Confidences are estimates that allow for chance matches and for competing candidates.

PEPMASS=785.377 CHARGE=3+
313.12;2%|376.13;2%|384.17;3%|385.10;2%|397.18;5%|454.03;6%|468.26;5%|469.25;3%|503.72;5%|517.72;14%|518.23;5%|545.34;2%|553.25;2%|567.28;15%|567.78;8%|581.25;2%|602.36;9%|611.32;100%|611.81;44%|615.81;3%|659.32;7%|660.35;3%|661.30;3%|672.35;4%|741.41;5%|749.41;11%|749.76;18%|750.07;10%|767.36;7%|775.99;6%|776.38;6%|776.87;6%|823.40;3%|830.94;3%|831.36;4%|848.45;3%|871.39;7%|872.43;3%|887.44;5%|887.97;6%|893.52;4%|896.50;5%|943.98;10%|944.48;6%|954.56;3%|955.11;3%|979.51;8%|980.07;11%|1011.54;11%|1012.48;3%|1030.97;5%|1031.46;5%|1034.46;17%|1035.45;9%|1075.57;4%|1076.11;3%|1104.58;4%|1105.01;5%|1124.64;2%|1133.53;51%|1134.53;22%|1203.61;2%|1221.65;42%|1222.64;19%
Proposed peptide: HTYWAPDYVPLDSDILACFK
Posterior probability: 99%
Lower-ranked matches: nothing close
Mods: none
Molecular formula: C111H156N24O31S
Share of listed intensity explained: 66%
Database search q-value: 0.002
Protein match: Ribulose bisphosphate carboxylase large chain (cbbL, A0A1E7YS71)
Observed mass: 2353.109 Da
Peak identities:
mz,ion
397.18,y3 +CFK
468.26,y4 +A
581.25,y5 +L
896.50,y8 +SDI
1011.54,y9 +D
1124.64,y10 +L
1221.65,y11 +P
611.32,y11++
848.45,y15++
659.32,b5
871.39,b7 +PD
1034.46,b8 +Y
517.72,b8++
1133.53,b9 +V
567.28,b9++
615.81,b10++ +P
672.35,b11++ +L
830.94,b14++ +DSD
887.44,b15++ +I
943.98,b16++ +L
979.51,b17++ +A
1030.97,b18++ +C
1104.58,b19++ +F
1203.61,y11-H2O
602.36,y11-H2O++
384.17,b3-H2O
660.35,b5 M+1
872.43,b7 M+1
1012.48,y9 M+1
1035.45,b8 M+1
1134.53,b9 M+1
1222.64,y11 M+1

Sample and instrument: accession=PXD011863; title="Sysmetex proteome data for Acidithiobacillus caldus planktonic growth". Organism of origin: Acidithiobacillus caldus. Conditions of this sample: material: planktonic cells. Protease: trypsin. Data acquired on LTQ Orbitrap Elite. Fragments were measured at unit resolution, so match them within 0.5 m/z.